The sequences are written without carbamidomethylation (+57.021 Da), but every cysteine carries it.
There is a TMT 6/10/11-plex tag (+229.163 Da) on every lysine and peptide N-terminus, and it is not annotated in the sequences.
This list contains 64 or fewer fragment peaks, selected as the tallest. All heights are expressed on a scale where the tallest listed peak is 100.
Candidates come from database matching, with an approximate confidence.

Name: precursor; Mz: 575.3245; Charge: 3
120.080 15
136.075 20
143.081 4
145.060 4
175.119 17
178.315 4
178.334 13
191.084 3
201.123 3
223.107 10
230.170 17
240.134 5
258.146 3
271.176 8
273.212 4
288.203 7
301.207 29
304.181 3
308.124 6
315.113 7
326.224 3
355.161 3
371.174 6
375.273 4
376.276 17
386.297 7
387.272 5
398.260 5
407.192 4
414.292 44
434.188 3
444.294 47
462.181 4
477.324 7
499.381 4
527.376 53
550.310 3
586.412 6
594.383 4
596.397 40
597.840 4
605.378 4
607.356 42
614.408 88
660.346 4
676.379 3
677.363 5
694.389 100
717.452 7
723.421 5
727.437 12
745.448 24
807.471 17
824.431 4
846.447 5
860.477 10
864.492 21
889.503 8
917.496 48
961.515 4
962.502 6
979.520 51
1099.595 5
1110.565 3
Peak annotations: {"175.12": "y1 +R", "288.20": "y2 +I", "387.27": "y3 +V", "444.29": "y4 +G", "607.36": "y5 +Y", "304.18": "y5(2+)", "694.39": "y6 +S", "807.47": "y7 +L", "864.49": "y8 +G", "979.52": "y9 +N[Deamidated]", "1110.57": "y10 +M", "301.21": "b1 +A", "414.29": "b2 +I", "527.38": "b3 +L", "614.41": "b4 +S", "745.45": "b5 +M", "860.48": "b6 +N[Deamidated]", "917.50": "b7 +G", "271.18": "y2-17", "676.38": "y6-18", "677.36": "y6-17", "961.52": "y9-18", "962.50": "y9-17", "596.40": "b4-18", "727.44": "b5-18", "1099.60": "b9-18", "273.21": "a1", "386.30": "a2", "499.38": "a3", "586.41": "a4", "717.45": "a5", "889.50": "a7", "201.12": "internal-LS", "240.13": "internal-GLS-18", "258.15": "internal-GLS", "308.12": "internal-SYG", "407.19": "internal-SYGV", "136.08": "immonium Y", "230.17": "intact tag"}
Best candidate: AILSMN[Deamidated]GLSYGVIR 99%
Formula: C74[13C]4H131N18[15N]O22S; Monoisotopic mass: 1722.9541 Da; Precursor mass error: -1.4 ppm; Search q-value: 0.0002; Protein match: Disco-interacting protein 2 homolog B (DIP2B, Q9P265); Residues: 695-708; Neutral mass: 1722.952 Da

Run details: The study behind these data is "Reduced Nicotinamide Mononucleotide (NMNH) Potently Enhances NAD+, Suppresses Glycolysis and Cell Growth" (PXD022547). Source organism: Homo sapiens. Experimental condition: material: cultured cells. Cleavage enzyme: trypsin. Note that the data were acquired on Orbitrap Fusion Lumos with HCD fragmentation.